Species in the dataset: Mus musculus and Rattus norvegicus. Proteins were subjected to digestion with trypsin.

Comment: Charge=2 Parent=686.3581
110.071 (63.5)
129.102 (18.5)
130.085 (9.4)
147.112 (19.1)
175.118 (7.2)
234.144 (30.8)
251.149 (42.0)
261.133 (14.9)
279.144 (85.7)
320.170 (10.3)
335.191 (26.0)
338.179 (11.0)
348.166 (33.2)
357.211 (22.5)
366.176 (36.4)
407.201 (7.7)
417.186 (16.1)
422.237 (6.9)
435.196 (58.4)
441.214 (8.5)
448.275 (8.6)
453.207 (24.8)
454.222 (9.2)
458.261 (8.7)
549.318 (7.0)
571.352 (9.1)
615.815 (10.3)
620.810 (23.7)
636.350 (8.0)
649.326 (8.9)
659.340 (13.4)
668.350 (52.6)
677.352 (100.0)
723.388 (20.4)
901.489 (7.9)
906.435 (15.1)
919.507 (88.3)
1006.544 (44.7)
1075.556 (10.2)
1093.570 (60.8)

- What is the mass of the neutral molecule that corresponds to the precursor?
  Using (m/z − 1.00728) × 2, the mass is 1370.702 Da.

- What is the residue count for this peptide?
  It contains 13 residues.

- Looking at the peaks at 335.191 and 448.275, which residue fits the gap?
  The residue matching the gap of 113.084 is leucine or isoleucine (L/I), residue mass 113.084.

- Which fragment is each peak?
  677.352 precursor-H2O++, 919.507 y9, 279.144 b2, 110.071 immonium H, 1093.570 y11, 435.196 b4-H2O, 1006.544 y10, 251.149 a2, 366.176 b3, 348.166 b3-H2O, 234.144 y2, 335.191 y3, 453.207 b4, 723.388 y7, 147.112 y1, 129.102 y1-H2O, 906.435 b9-H2O, 261.133 b2-H2O, 338.179 a3, 615.815 y12++, 1075.556 y11-H2O, 130.085 y1-NH3, 649.326 b6, 448.275 y4, 636.350 y6, 901.489 y9-H2O, 549.318 y5

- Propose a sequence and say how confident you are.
  (+27.99)-LHSSPVSSTLTSK - strong

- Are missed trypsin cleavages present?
  Zero.